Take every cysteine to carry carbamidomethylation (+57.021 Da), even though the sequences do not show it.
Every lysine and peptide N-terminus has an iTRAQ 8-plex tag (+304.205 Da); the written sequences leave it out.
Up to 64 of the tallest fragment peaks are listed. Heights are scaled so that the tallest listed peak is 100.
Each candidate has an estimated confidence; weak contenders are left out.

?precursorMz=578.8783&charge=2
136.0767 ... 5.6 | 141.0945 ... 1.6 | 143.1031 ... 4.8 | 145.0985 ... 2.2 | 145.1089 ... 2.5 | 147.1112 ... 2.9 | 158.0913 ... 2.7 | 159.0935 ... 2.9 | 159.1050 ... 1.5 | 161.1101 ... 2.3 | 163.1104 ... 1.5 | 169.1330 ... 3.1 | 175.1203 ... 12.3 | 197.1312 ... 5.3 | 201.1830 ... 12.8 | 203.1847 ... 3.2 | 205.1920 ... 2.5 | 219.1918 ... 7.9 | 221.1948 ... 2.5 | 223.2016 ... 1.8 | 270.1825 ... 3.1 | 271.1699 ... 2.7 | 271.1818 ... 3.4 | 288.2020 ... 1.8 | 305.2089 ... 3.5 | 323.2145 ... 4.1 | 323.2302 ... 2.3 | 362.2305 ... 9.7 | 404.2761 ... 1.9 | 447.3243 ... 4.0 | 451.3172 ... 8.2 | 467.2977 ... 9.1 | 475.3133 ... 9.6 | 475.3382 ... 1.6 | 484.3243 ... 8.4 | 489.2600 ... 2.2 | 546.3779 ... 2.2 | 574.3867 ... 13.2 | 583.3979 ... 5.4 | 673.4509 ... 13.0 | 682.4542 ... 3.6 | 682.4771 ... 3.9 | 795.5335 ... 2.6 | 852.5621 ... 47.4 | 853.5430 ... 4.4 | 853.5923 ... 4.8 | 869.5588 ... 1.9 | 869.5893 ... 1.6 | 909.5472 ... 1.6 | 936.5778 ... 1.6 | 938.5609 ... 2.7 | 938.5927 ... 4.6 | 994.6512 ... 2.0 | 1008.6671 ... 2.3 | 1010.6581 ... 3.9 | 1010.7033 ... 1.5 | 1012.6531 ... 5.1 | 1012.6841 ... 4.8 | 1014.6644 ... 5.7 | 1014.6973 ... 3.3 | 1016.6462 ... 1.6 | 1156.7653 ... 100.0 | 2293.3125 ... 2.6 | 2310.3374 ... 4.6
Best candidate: GLVVPVIR
Estimated probability: 90%
Other contenders: GLVVPVLR - 5%
The I/L forms fit the peaks equally well.
Intensity explained: 50%
Bond coverage: 6 of 7
Residues the ladder does not order: P5-V6
Marked peaks, assuming the first: {"175.1203": "y1", "288.2020": "y2", "484.3243": "y4", "583.3979": "y5", "682.4542": "y6", "795.5335": "y7", "362.2305": "b1", "475.3133": "b2", "574.3867": "b3", "673.4509": "b4", "869.5893": "b6", "158.0913": "y1-17", "271.1818": "y2-17", "467.2977": "y4-17", "447.3243": "a2", "546.3779": "a3", "1156.7653": "parent", "305.2089": "cleaved tag"}

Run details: In terms of species, the sample is from Arachis hypogaea. The sample: run type: fraction series; material: shell; extract: high-pH reversed-phase peptide fraction; itraq channels: mixed treatment conditions. Cleavage enzyme: trypsin. Run on TripleTOF 5600.